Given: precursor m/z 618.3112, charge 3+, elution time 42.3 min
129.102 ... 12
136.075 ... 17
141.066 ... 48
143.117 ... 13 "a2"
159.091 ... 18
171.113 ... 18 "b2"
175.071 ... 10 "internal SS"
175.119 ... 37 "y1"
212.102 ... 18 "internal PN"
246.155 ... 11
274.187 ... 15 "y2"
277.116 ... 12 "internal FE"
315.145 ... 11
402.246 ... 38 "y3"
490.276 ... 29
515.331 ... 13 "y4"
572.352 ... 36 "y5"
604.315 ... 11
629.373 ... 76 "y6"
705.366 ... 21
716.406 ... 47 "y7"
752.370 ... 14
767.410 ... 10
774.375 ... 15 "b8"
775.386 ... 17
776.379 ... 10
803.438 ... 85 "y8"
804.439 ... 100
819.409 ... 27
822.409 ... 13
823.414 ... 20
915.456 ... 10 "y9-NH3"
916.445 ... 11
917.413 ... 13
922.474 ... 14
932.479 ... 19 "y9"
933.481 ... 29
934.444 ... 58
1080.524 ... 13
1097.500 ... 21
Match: IGFSTGPNFESSGGIQVR
Probability: 99%
Modifications: none
Formula: C81H125N23O27
Matched intensity: 46%
Cleavages seen: 11 of 17
From protein: Uncharacterized protein (WJ68_12335, A0A105MZP1)
Observed mass: 1851.912 Da
Residues the ladder does not order: I1-G2, F3-N8

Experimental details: Material from Burkholderia sp. H5.7(2011) was analysed. Conditions of this sample: strain: SRS-46; genome: SAMN08567954; material: cells; treatment: untreated (no uranium); dose: 0 µM uranium; time: 1 day; medium: 4 M medium with 0.04% yeast extract. The proteins were cleaved with trypsin. The mass spectrometer was Q Exactive.